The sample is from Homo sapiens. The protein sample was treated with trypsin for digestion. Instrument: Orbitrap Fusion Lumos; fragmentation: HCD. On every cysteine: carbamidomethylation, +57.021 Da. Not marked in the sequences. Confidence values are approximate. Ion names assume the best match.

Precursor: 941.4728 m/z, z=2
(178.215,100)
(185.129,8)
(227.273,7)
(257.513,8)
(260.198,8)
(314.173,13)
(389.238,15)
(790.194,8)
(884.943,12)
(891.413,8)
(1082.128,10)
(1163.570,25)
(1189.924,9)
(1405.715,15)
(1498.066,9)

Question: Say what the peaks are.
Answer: [(260.20, "y2 +LK"), (389.24, "y3 +E"), (1163.57, "y10"), (1405.72, "y11 +K(gg)"), (884.94, "y14^2 +AEY"), (185.13, "b2 +LA"), (314.17, "b3 +E")]

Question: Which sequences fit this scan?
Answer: LAEYK(gg)CNTNTAIELK, probability 99%

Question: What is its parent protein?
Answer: Histone acetyltransferase type B catalytic subunit (HAT1, O14929), residues 22 to 36.

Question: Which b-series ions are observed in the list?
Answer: b2 and b3.

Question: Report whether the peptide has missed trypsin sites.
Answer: None present.